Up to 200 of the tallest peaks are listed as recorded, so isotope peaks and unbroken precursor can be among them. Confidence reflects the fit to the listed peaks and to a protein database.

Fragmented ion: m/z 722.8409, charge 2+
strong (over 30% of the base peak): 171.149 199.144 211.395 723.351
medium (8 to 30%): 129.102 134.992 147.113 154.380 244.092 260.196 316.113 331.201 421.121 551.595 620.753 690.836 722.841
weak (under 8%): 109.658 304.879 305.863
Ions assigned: 171.149 a2 | 199.144 b2 | 129.102 y1-H2O | 147.113 y1 | 260.196 y2 | 722.841 precursor²⁺ | 244.092 DQ internal
Proposed sequence: VVDQSNHEEM(+15.99)LK [90%]
Modifications: oxidation on M10
Formula: C59H97N17O23S
Calculated monoisotopic mass: 1443.6664 Da
Mass error: +0.6 ppm
Species: Bacillus subtilis
Neutral mass: 1443.667 Da
Order taken from the database: D3-M10

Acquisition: The sample was prepared from Bacillus subtilis subsp. subtilis str. 168. The protein sample was treated with trypsin for digestion. Instrument | Q Exactive.